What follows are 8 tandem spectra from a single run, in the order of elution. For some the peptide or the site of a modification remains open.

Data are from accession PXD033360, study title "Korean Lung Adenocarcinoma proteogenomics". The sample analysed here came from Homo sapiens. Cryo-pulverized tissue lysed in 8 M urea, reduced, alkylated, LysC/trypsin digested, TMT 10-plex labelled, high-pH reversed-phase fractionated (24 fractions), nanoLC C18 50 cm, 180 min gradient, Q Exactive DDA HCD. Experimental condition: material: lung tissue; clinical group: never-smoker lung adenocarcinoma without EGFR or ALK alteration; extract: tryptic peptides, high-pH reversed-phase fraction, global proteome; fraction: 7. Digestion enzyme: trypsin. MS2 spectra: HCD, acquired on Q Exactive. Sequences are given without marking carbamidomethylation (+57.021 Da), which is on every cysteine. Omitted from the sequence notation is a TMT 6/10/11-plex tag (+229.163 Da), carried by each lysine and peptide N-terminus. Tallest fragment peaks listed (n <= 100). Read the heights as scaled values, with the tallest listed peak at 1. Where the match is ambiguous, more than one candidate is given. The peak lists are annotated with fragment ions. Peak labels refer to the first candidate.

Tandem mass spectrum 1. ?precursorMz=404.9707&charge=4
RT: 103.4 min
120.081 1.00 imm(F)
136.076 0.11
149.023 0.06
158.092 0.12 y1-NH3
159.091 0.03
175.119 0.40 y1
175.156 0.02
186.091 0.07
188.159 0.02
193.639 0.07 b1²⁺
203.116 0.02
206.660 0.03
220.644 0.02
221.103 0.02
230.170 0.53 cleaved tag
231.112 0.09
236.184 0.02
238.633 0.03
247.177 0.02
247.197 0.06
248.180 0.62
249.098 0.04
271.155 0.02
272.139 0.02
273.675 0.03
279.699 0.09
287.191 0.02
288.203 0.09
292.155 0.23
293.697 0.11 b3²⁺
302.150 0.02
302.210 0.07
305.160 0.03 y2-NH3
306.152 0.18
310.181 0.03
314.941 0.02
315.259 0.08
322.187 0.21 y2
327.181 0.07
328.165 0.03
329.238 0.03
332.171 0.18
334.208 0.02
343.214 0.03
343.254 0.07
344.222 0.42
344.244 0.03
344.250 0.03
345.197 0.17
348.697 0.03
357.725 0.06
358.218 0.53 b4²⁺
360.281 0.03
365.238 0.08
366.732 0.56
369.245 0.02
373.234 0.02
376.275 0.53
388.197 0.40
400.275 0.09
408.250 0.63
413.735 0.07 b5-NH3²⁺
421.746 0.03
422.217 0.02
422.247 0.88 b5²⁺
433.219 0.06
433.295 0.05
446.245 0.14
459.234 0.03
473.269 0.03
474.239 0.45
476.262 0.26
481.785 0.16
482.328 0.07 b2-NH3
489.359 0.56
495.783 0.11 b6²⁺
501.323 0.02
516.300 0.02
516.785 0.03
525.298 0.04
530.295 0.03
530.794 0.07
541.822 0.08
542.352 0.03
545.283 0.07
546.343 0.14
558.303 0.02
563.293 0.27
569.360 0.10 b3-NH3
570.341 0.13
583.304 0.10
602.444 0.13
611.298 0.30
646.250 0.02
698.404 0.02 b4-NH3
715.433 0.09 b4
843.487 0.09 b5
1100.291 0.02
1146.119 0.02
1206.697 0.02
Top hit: RISEQFTAMFR at M+2 (99%)
Intensity explained: 33%; Cleavages seen: 7 of 10

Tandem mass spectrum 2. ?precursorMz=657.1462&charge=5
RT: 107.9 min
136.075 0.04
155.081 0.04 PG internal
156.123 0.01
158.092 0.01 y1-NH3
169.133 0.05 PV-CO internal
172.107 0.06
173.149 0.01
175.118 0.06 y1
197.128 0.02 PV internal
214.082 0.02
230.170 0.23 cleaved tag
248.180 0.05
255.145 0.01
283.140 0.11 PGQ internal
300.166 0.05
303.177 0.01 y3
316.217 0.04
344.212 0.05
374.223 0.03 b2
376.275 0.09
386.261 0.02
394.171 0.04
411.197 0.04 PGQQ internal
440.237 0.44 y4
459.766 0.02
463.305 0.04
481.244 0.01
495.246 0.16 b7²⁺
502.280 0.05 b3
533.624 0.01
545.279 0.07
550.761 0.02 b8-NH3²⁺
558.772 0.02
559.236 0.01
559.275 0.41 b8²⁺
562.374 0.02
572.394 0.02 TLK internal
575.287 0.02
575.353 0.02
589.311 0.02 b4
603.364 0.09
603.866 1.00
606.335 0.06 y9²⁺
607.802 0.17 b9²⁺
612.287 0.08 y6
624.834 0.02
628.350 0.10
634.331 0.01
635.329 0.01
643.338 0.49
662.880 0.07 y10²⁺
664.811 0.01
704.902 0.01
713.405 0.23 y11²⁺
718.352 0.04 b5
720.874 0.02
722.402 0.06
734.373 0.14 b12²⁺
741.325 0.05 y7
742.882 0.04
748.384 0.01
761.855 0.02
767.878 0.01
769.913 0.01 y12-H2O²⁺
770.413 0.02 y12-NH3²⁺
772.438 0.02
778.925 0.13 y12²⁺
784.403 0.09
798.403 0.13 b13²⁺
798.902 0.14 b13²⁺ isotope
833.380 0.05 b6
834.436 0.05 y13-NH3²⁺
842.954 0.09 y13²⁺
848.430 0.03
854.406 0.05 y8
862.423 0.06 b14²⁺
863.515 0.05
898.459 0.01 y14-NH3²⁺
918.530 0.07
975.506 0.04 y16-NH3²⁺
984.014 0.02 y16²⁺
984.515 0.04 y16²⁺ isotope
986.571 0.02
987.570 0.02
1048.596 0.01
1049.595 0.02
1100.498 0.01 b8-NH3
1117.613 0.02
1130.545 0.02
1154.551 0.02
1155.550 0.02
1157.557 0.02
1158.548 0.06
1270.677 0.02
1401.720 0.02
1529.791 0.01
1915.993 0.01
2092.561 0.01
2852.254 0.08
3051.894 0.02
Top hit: SGQSEDRQPVPGQQMTLKIEGDHGAR at M+2 (99%)
Intensity explained: 51%; Cleavages seen: 21 of 25; Source protein: Complement C3 (C3, P01024); Protein positions: 567-592

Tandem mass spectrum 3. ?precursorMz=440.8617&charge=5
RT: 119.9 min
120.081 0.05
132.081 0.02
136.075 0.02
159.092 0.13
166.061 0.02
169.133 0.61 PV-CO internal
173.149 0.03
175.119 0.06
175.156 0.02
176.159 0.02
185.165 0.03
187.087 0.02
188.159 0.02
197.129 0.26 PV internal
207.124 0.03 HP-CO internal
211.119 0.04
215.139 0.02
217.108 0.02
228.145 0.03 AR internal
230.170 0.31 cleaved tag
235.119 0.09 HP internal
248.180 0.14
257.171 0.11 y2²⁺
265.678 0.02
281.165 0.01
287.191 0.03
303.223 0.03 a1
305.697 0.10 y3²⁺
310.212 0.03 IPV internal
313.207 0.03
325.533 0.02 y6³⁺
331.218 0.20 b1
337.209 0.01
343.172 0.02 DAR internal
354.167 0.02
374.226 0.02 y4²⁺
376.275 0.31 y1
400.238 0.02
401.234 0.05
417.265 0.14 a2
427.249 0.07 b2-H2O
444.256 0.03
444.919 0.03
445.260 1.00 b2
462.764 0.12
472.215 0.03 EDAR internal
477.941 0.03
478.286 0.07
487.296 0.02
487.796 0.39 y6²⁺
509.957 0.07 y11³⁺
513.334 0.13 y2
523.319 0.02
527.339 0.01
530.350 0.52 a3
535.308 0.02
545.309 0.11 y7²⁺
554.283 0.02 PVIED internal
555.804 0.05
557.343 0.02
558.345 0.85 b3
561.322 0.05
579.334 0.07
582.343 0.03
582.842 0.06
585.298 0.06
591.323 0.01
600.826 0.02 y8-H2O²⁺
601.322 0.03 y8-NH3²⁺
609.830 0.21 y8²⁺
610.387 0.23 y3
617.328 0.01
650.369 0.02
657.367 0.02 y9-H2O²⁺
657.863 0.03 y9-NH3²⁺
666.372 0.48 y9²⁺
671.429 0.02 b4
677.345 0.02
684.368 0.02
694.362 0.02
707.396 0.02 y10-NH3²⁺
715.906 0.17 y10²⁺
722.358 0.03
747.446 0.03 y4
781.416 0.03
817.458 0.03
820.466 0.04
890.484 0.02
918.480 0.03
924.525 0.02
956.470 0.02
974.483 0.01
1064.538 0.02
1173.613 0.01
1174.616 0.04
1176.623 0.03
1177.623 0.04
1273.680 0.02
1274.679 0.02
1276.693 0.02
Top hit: TNIIPVIEDARHPHK at M+2 (99%)
Intensity explained: 77%; Cleavages seen: 13 of 14; Source protein: rRNA 2'-O-methyltransferase fibrillarin (FBL, P22087); Protein positions: 208-222

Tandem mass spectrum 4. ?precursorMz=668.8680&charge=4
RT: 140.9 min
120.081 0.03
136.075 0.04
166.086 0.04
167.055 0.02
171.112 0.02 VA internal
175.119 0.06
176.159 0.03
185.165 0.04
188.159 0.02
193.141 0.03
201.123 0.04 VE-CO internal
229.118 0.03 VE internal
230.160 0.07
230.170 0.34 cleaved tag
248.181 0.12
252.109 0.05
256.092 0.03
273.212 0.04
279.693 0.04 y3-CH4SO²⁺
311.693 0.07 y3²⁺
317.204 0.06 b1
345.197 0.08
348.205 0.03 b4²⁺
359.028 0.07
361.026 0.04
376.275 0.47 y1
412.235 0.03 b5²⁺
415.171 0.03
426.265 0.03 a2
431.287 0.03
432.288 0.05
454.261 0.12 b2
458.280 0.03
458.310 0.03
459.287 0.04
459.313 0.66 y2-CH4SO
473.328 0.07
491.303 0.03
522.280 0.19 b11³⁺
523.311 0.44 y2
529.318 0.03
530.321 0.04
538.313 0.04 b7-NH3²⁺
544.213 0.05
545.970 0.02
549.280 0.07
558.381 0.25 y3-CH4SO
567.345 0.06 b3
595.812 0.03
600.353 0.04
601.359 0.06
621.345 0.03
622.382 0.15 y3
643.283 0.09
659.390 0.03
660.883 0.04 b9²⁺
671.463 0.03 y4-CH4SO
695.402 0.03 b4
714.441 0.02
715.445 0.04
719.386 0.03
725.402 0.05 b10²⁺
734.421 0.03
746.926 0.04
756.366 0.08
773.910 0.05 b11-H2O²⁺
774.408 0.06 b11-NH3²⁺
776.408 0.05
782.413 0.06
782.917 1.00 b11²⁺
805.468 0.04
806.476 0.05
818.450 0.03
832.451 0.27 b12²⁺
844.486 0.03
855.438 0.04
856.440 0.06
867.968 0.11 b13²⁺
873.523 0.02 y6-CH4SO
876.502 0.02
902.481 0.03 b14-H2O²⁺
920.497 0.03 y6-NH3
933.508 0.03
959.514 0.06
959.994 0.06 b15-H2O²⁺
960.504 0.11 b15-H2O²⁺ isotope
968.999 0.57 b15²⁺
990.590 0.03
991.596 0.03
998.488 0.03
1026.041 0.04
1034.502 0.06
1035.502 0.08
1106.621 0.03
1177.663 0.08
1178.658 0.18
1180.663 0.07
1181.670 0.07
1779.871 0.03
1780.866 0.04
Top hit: SHIQQLRVEEDVASDLVM(+15.99)K at M+1 (99%)
Intensity explained: 64%; Cleavages seen: 14 of 18; Source protein: UDP-glucose:glycoprotein glucosyltransferase 1 (UGGT1, Q9NYU2); Protein positions: 931-949

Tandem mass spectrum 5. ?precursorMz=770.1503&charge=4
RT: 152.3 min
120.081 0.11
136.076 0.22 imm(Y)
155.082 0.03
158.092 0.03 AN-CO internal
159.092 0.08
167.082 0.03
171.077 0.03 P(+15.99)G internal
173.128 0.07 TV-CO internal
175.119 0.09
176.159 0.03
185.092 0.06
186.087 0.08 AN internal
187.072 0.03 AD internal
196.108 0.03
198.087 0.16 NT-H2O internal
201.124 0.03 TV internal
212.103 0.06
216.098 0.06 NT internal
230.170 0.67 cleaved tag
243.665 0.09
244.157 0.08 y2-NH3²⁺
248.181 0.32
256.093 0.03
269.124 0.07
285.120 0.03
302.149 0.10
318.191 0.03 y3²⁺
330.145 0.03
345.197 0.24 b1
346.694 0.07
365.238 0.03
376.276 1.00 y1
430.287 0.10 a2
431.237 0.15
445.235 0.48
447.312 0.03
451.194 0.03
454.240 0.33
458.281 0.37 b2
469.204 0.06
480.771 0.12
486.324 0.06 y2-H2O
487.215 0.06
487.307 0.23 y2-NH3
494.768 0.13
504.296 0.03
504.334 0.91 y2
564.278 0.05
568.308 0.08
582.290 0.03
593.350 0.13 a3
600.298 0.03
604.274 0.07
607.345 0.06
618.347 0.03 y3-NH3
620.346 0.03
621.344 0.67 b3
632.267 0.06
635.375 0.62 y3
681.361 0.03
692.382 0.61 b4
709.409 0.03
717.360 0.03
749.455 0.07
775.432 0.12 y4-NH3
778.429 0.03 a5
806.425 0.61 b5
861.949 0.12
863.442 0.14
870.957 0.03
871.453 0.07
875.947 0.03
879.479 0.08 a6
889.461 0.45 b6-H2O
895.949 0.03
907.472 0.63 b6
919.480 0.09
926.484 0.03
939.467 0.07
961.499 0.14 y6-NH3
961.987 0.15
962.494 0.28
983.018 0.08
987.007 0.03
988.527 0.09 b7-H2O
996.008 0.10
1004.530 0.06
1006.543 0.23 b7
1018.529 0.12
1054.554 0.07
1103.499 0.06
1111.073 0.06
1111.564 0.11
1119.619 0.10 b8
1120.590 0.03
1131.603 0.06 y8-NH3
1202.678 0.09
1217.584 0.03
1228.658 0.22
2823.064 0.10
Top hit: DLYANTVLSGGTTMYP(+15.99)GIADR(+0.98)MQK (40%) or DLYANTVLSGGTTM(+15.99)YPGIADR(+0.98)MQK (30%) or DLYANTVLSGGTTM(+15.99)YPGIDAR(+0.98)MQK (15%) or DLYANTVLSGGTTM(+15.99)YPGIADRMQK at M+1 (5%)

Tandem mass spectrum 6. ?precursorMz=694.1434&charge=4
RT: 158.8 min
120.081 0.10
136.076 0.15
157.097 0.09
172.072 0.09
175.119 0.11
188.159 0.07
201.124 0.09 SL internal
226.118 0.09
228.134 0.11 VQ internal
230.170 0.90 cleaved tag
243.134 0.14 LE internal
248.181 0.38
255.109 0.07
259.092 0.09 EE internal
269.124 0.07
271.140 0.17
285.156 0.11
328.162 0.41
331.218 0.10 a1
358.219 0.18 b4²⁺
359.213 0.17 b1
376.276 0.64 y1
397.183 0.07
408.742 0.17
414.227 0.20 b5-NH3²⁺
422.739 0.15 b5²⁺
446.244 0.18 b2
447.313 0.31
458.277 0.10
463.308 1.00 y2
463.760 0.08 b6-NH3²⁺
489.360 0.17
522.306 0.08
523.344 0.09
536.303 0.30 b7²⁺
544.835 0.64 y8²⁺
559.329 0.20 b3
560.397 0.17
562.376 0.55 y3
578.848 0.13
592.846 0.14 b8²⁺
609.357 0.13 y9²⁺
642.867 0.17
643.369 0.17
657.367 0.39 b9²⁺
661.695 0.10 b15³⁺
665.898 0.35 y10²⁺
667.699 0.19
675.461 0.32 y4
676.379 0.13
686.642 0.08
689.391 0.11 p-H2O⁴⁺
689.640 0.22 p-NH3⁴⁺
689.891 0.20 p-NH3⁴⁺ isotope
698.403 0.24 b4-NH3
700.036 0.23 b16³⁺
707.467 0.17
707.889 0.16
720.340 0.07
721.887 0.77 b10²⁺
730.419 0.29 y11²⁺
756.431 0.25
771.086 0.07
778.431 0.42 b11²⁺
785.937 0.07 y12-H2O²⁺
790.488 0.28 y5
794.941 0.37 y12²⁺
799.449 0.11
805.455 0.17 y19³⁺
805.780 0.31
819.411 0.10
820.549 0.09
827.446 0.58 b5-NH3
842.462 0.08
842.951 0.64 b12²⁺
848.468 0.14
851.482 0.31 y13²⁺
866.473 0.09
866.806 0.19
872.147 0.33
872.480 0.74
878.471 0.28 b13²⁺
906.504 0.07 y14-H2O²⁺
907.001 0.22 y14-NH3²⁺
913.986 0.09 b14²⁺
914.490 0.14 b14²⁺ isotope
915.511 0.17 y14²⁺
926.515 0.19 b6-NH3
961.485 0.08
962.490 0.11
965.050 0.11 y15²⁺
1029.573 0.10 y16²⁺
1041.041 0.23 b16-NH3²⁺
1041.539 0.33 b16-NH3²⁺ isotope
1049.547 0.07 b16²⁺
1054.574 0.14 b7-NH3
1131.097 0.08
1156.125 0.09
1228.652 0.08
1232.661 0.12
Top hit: ESLREVQLEELEAARDLVSK at M+1 (99%)
Intensity explained: 66%; Cleavages seen: 19 of 19; Source protein: Galactokinase (GALK1, P51570); Protein positions: 253-272

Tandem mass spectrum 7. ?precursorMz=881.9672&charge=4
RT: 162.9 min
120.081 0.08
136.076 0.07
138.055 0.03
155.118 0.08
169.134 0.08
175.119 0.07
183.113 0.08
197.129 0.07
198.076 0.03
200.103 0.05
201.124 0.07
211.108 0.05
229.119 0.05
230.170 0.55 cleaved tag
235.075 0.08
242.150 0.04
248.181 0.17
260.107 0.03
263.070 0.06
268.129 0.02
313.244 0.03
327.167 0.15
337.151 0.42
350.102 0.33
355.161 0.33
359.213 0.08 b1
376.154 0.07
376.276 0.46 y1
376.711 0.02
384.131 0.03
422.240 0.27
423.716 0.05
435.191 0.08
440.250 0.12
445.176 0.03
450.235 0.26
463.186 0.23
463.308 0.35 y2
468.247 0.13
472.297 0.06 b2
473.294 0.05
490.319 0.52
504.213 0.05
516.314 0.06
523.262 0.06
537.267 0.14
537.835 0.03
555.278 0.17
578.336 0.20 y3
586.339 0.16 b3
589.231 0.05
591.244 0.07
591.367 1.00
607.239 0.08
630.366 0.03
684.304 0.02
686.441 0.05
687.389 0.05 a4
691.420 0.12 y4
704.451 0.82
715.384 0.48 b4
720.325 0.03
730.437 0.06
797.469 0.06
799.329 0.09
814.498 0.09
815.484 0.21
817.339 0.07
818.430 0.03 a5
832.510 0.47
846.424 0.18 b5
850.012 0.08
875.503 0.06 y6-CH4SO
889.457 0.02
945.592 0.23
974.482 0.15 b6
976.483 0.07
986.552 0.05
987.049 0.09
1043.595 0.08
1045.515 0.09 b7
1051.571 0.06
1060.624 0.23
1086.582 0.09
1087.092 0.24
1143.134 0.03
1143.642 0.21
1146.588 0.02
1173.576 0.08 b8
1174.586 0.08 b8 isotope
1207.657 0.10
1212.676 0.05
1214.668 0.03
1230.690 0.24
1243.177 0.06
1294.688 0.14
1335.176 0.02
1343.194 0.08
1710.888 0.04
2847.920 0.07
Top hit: ELNEMQAQIAEESQIRIELQM(+15.99)TLDSK at M+3 (90%)
Intensity explained: 23%; Cleavages seen: 12 of 25; Source protein: Rho-associated protein kinase 2 (ROCK2, O75116); Protein positions: 1087-1112

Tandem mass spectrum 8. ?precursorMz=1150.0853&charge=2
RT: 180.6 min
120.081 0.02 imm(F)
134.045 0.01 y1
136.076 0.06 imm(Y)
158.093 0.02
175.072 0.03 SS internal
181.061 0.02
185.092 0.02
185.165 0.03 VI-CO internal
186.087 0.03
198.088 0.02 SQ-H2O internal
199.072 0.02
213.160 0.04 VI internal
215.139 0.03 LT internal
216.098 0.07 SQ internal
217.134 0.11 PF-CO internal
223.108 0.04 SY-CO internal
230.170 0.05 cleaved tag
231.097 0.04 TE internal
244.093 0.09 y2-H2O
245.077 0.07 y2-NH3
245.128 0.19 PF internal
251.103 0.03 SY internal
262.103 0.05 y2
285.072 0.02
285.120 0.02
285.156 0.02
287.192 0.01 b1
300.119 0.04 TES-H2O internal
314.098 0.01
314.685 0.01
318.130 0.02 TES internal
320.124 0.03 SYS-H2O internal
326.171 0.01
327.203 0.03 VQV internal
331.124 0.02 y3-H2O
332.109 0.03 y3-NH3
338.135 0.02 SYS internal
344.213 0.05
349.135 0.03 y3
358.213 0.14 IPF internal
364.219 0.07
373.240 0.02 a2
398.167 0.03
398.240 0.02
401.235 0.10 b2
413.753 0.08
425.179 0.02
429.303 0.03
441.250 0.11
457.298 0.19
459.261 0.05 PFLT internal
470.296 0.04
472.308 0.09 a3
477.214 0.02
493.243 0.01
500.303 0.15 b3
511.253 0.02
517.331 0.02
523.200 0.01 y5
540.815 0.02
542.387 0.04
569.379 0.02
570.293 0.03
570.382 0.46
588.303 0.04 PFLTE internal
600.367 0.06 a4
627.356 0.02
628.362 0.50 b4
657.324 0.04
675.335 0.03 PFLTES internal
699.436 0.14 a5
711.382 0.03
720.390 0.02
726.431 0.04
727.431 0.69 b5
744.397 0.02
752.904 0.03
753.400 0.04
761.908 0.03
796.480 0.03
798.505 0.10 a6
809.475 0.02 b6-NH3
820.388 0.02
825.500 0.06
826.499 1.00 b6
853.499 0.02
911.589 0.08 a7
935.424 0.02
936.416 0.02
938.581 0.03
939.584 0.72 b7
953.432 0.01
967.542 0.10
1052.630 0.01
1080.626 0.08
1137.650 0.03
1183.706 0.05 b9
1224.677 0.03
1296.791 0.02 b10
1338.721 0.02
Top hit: GNVQVVIPFLTESYSSSQD (99%)
Intensity explained: 70%; Cleavages seen: 13 of 18; Source protein: Ubiquitin-like modifier-activating enzyme 1 (UBA1, P22314); Protein positions: 605-623